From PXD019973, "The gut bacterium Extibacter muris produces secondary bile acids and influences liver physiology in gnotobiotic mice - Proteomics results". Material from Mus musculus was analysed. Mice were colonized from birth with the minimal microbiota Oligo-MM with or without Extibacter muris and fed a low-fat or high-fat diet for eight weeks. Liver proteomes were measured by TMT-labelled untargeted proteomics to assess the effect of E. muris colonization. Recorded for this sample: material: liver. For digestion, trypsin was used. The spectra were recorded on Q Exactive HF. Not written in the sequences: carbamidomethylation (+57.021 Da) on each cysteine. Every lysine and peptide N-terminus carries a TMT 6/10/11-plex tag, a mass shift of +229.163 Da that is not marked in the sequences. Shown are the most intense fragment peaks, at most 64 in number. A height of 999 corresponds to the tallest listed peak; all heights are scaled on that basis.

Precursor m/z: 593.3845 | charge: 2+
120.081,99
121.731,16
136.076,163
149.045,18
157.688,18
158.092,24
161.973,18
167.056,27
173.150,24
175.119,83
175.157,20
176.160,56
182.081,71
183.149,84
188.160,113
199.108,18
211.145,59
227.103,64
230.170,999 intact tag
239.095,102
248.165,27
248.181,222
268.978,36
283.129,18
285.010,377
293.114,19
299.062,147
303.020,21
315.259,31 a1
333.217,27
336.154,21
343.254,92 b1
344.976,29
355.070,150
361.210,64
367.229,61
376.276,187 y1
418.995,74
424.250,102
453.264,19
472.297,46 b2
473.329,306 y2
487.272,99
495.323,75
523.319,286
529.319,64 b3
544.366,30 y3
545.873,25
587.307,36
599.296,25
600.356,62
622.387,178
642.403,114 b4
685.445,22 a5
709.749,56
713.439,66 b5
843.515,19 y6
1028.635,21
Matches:
* IEGLAPK | high
Modified residues: only the fixed ones | Elemental formula: C49[13C]8H98N10[15N]2O14 | Matched intensity: 37%